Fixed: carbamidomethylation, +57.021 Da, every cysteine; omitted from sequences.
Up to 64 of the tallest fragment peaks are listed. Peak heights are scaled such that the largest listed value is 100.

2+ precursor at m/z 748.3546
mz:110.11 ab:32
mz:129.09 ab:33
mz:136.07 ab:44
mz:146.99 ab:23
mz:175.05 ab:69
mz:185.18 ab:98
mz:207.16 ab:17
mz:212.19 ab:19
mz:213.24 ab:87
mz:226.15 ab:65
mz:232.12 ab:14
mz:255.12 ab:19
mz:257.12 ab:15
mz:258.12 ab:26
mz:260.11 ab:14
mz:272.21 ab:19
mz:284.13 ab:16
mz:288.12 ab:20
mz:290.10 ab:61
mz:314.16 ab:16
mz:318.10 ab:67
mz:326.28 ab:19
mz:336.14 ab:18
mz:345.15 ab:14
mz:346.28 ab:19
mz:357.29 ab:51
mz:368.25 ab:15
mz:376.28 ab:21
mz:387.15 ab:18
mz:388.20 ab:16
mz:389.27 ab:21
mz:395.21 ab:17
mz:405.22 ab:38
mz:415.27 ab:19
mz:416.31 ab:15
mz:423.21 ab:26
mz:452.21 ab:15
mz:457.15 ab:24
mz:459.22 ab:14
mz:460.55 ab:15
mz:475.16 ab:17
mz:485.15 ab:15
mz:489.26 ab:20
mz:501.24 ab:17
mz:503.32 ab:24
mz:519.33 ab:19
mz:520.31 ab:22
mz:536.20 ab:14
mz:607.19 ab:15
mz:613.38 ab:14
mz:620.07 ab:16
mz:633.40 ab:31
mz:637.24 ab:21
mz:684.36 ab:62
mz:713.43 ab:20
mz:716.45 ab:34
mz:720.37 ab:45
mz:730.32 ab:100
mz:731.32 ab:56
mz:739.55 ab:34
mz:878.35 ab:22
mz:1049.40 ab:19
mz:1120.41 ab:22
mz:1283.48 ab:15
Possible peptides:
  IVYAGNGTLSDDDR	0.99
PTMs: none; Chemical formula: C62H98N18O25; Monoisotopic mass: 1494.6951 Da; Mass error: -0.3 ppm; Matched intensity: 35%; Measured neutral mass: 1494.695 Da; Order taken from the database: I1-V2, G5-N6, G7-T8
Assignments:
136.07 imm Y
175.05 y1
185.18 a2
213.24 b2
272.21 y2-H2O
290.10 y2
376.28 b3
387.15 y3-H2O
405.22 y3
520.31 y4
607.19 y5
720.37 y6
739.55 p-H2O++
878.35 y8
1049.40 y10
1120.41 y11
1283.48 y12

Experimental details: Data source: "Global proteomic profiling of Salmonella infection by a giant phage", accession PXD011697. The sample is from Salmonella phage SPN3US. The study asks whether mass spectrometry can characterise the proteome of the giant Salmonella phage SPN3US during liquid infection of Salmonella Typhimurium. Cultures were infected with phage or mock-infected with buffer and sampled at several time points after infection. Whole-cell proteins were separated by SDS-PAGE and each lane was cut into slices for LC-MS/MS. Recorded for this sample: material: cells; medium: M9CA medium with glucose. Enzyme: trypsin. The data come from Orbitrap Fusion Lumos. Fragment tolerance: 0.5 m/z.